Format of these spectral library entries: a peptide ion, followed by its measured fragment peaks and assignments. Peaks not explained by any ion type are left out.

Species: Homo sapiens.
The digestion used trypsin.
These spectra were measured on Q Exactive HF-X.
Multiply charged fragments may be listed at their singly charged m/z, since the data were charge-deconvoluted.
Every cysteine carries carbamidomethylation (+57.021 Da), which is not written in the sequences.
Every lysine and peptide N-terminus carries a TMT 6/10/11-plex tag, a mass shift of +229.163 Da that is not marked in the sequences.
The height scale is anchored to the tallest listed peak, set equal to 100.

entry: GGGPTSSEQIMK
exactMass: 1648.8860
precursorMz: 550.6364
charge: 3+
mass: [101.071,102.055,104.053,230.171,344.214,376.277,401.236,507.318,571.342,581.326,599.337,620.402,658.374,668.358,686.369,731.434,745.406,748.462,755.391,773.401,874.449,902.444,1002.510,1030.503]
RelativeIntensity: [10,15,2,100,4,54,39,73,17,11,28,21,7,19,15,7,5,6,12,10,5,11,3,8]
annotation: ["Imm-Q","Imm-E","Imm-M","cleaved tag","b2","y1","b3","y2","a5","b5-H2O","b5","y3","a6","b6-H2O","b6","y4-NH3","a7","y4","b7-H2O","b7","a8","b8","a9","b9"]
Probability: 0.99

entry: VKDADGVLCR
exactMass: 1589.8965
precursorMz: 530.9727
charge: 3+
mass: [112.087,133.043,158.093,175.119,230.171,301.245,318.124,329.240,431.208,604.326,790.391,801.525,987.591,1044.609,1256.763,1262.680]
RelativeIntensity: [3,4,6,21,100,10,6,11,2,21,8,17,18,16,3,4]
annotation: ["Imm-R-NH3","Imm-C(cam)","y1-NH3","y1","cleaved tag","a1","y2-NH3","b1","y3-NH3","y5","y7","b3","b5","b6","b8","y9"]
Probability: 0.99